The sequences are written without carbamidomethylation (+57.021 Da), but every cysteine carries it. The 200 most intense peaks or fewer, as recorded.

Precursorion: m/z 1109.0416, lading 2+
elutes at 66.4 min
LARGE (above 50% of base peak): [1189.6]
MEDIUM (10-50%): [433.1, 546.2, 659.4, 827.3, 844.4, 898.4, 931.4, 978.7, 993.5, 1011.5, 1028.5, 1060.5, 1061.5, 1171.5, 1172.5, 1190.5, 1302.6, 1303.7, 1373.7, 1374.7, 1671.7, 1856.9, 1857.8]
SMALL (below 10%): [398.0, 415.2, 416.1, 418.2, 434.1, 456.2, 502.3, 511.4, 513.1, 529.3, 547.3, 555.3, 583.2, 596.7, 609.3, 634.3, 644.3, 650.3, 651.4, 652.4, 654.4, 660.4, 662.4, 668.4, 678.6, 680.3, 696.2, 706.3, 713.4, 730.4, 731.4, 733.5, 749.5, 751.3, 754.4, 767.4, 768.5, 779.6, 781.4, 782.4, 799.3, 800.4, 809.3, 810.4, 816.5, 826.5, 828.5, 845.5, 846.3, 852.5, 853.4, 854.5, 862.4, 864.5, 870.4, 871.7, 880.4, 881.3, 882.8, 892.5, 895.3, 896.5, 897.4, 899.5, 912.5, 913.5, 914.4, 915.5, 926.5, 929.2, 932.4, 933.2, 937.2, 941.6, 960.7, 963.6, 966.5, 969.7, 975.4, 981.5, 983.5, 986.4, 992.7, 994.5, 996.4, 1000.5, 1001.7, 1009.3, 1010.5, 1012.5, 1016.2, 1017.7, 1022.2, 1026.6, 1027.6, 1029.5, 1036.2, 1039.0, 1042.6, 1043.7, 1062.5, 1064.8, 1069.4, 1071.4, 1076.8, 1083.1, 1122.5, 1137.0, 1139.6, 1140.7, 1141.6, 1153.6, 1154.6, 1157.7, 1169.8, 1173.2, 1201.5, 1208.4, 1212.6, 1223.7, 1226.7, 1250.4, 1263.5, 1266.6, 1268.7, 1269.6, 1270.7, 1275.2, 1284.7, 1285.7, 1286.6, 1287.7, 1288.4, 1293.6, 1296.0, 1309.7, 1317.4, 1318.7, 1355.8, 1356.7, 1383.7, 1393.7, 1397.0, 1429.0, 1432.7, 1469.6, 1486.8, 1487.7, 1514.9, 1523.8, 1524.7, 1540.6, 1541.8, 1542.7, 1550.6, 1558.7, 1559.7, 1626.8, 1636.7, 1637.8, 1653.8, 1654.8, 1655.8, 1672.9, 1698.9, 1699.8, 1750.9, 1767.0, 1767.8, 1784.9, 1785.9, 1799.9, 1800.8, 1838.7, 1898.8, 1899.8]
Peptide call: FNVGTDD[Dehydrated]IAIEESNAIINDGK
Certainty: uncertain, 40%
Competing matches: FNVGTD[Dehydrated]DIAIEESNAIINDGK - uncertain, 40%; FNVGT[Dehydrated]DDIAIEESNAIINDGK - outside chance, 10%
The doubt is over which residue is modified.
Identified fragments (top candidate):
- 433.1: y4
- 546.2: y5 +I
- 659.4: y6 +I
- 730.4: y7 +A
- 931.4: y9 +SN
- 1060.5: y10 +E
- 1189.6: y11 +E
- 1302.6: y12 +I
- 1373.7: y13 +A
- 1486.8: y14 +I
- 1698.9: y16 +DD[Dehydrated]
- 1799.9: y17 +T
- 1856.9: y18 +G
- 978.7: y19^2+ +V
- 634.3: b6
- 1028.5: b10
- 1286.6: b12 +EE
- 1558.7: b15 +SNA
- 1671.7: b16 +I
- 1784.9: b17 +I
- 1898.8: b18 +N
- 415.2: y4-H2O
- 416.1: y4-NH3
- 529.3: y5-NH3
- 913.5: y9-H2O
- 1042.6: y10-H2O
- 1171.5: y11-H2O
- 1172.5: y11-NH3
- 969.7: y19-H2O^2+
- 502.3: b5-NH3
- 827.3: b8-NH3
- 897.4: b9-H2O
- 898.4: b9-NH3
- 1010.5: b10-H2O
- 1011.5: b10-NH3
- 1469.6: b14-H2O
- 1540.6: b15-H2O
- 1653.8: b16-H2O
- 1654.8: b16-NH3
- 1767.8: b17-NH3
- 844.4: y8 or b8
- 434.1: y4 isotope
- 547.3: y5 isotope
- 660.4: y6 isotope
- 828.5: b8-NH3 isotope
- 899.5: b9-NH3 isotope
- 932.4: y9 isotope
- 1012.5: b10-NH3 isotope
- 1029.5: b10 isotope
- 1061.5: y10 isotope
- 1190.5: y11 isotope
- 1287.7: b12 isotope
- 1303.7: y12 isotope
- 1374.7: y13 isotope
- 1559.7: b15 isotope
- 1655.8: b16-NH3 isotope
- 1672.9: b16 isotope
- 1699.8: y16 isotope
- 1785.9: b17 isotope
- 1800.8: y17 isotope
- 1857.8: y18 isotope
- 1899.8: b18 isotope

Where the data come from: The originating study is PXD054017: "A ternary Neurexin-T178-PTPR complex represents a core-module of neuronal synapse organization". Species listed for the study: Mus musculus and Rattus norvegicus. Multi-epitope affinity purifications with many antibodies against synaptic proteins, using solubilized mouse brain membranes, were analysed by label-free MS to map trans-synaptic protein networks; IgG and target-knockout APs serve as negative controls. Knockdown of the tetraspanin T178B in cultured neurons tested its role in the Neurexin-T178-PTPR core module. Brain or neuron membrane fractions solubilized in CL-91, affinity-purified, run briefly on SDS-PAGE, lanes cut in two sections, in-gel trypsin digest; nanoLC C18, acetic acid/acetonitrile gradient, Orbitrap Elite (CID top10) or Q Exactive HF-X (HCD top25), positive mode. Recorded for this sample: material: brain membrane fraction; treatment: affinity purification with anti-NRX1-3; method: Orbitrap Elite, CID top10. For digestion, trypsin was used. Fragmented by CID. Fragments were measured at unit resolution, so match them within 0.5 m/z.